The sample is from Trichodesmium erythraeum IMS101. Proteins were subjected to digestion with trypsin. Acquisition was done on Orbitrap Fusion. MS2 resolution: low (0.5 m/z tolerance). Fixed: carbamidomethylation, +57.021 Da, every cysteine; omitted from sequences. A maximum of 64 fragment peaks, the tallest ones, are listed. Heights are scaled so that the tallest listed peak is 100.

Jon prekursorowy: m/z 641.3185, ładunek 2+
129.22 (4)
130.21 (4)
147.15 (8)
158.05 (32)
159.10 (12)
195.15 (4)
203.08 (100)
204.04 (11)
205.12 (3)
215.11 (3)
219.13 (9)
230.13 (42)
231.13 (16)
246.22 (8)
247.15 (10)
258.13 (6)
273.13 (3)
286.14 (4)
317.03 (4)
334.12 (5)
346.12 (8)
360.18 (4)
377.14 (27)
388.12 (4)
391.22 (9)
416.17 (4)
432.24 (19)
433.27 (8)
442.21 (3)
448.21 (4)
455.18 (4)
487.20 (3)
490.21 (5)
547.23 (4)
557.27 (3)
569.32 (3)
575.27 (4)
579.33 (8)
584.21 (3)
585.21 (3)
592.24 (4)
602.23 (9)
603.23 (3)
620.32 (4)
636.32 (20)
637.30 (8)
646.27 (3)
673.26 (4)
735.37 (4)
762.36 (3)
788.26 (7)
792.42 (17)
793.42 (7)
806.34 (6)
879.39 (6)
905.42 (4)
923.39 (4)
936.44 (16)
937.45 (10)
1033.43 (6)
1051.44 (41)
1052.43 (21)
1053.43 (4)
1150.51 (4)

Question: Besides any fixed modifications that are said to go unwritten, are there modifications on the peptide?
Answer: No.

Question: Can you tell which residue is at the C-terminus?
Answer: Lysine, symbol K.

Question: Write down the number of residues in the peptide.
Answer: 12 residues long.

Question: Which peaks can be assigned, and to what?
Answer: 147.15: y1, 246.22: y2, 432.24: y3, 579.33: y4, 636.32: y5, 735.37: y6, 792.42: y7, 879.39: y8, 936.44: y9, 1051.44: y10, 1150.51: y11, 231.13: b2, 346.12: b3, 490.21: b5, 547.23: b6, 646.27: b7, 1033.43: y10-H2O, 203.08: a2, 159.10: immonium W, 637.30: y5 13C, 793.42: y7 13C, 937.45: y9 13C, 1052.43: y10 13C

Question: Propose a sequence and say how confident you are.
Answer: MVDGSGVGFWVK 99%